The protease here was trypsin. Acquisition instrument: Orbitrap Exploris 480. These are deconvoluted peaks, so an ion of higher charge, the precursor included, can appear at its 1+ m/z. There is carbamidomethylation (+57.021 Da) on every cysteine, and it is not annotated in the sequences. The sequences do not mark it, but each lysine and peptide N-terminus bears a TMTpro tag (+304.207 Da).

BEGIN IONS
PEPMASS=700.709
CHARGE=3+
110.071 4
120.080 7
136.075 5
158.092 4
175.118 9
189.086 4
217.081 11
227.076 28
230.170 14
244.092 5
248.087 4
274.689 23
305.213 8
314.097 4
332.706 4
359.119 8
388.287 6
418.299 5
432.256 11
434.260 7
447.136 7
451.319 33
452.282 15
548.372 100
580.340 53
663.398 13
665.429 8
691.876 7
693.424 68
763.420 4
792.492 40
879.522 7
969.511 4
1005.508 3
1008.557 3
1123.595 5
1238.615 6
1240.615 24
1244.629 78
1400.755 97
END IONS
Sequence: FQLVSEDDQADPK - 0.99
PTMs: only the fixed ones
Neutral mass: 2099.105 Da
Residues the ladder does not order: Q9-A10
Fragment matches:
| m/z | ion |
|---|---|
| 548.372 | y2 |
| 693.424 | b3 |
| 580.340 | b2 |
| 792.492 | b4 |
| 451.319 | y1 |
| 274.689 | y2 2+ |
| 452.282 | b1 |
| 663.398 | y3 |
| 217.081 | internal SE |
| 305.213 | whole tag |
| 359.119 | internal DDQ |
| 665.429 | a3 |
| 120.080 | F immonium |
| 879.522 | b5 |
| 447.136 | internal SEDD |
| 1238.615 | b8 |
| 1123.595 | b7 |
| 244.092 | internal DQ |
| 189.086 | internal SE-CO |
| 1008.557 | b6 |